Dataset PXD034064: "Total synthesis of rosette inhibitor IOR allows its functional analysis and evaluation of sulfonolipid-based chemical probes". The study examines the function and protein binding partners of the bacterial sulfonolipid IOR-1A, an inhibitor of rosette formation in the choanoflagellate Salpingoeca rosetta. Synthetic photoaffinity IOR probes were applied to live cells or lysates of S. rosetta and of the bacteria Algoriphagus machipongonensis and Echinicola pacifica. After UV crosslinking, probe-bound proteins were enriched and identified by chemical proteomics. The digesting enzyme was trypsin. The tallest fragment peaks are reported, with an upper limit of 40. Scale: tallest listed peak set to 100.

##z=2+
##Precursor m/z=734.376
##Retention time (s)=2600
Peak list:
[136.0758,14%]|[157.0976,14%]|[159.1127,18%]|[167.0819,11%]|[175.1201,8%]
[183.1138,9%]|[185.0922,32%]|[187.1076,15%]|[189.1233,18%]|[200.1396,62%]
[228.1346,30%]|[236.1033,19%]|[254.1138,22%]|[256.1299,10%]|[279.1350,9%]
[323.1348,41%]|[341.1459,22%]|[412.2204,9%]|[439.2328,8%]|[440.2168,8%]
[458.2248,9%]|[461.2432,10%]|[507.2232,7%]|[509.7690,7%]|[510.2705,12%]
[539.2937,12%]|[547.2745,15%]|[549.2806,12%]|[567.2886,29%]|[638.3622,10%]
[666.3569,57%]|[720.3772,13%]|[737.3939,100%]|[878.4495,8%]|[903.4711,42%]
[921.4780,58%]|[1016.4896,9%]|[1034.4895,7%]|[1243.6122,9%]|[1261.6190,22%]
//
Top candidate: NLTTHVAPSPSSSVA
Confidence: confident, 99%
Competing matches: nothing close
Chemical formula: C62H102N18O23 | Source protein: Exportin-7/Ran-binding protein 17 TPR repeats domain-containing protein (PTSG_09205, F2UN08) | Order not shown by the fragments: N1-L2, T3-H5, P8-S9, V14-A15
Fragment assignments: y2+ (189.1233), y6+ (547.2745), b2+ (228.1346), b5+ (567.2886), b6+ (666.3569), b7+ (737.3939), b9+ (921.4780), b9++ (461.2432), b10++ (509.7690), b4-H2O+ (412.2204), b5-H2O+ (549.2806), b9-H2O+ (903.4711), b13-H2O+ (1261.6190), a2+ (200.1396), a5+ (539.2937), a6+ (638.3622), internal PS-CO (157.0976), internal SV-CO (159.1127), internal PS-H2O (167.0819), internal PS (185.0922), internal SV (187.1076), internal APS (256.1299), internal TTHV (439.2328), internal PSSSV (458.2248)